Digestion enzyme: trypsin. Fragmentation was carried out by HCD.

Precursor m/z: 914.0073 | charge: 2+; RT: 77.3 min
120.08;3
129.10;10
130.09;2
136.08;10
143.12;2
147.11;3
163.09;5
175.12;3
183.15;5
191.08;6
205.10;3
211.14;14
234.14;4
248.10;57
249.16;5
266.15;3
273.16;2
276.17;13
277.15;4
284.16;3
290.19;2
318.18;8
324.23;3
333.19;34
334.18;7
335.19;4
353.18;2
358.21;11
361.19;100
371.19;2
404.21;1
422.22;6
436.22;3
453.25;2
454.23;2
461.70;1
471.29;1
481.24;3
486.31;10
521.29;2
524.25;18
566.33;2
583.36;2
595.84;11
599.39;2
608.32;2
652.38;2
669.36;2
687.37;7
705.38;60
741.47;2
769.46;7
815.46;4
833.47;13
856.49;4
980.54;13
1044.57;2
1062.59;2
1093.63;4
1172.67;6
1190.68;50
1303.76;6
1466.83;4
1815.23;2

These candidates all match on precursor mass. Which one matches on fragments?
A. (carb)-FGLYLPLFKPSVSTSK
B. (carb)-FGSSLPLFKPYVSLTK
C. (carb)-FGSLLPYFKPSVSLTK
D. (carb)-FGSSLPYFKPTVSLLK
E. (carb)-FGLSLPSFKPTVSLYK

It's A: (carb)-FGLYLPLFKPSVSTSK.

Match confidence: firm, 99%
Ions assigned: Imm-F at 120.08, y1-18 at 129.10, y1-17 at 130.09, Imm-Y at 136.08, y1 at 147.11, a1 at 163.09, int. LP-28 at 183.15, b1 at 191.08, int. LP at 211.14, y2 at 234.14, b2 at 248.10, int. LY-28 at 249.16, int. PSV-18 at 266.15, int. FK at 276.17, int. LY at 277.15, int. PSV at 284.16, int. LPL at 324.23, a3 at 333.19, int. GLY at 334.18, y3 at 335.19, int. PLF at 358.21, b3 at 361.19, int. PSVS at 371.19, y4-18 at 404.21, y4 at 422.22, int. LPLF at 471.29, int. PLFK at 486.31, y5 at 521.29, b4 at 524.25, int. PLFKP at 583.36, y11^2 at 595.84, y6 at 608.32, y12^2 at 652.38, y7-18 at 687.37, y7 at 705.38, y8-18 at 815.46, y8 at 833.47, y9 at 980.54, y10 at 1093.63, y11-18 at 1172.67, y11 at 1190.68, y12 at 1303.76, y13 at 1466.83